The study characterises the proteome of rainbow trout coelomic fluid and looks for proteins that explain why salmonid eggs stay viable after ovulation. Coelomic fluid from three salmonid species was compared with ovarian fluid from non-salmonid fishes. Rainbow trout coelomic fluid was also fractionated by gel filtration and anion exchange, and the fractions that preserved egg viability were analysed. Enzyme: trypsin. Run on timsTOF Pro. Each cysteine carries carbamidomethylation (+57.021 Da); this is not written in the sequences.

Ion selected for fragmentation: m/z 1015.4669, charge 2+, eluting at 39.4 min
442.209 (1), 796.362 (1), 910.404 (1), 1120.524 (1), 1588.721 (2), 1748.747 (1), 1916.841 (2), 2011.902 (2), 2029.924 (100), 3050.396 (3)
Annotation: b4 = 442.209, b7 = 796.362, b8 = 910.404, y10 = 1120.524, y14 = 1588.721, y15 = 1748.747, y17 = 1916.841, precursor = 2029.924
Best candidate: LPACPQENPNCDATTLTK (highly likely, 90%)
Modifications: only the fixed ones
Precursor error: -2.6 ppm
Cleavages seen: 5 of 17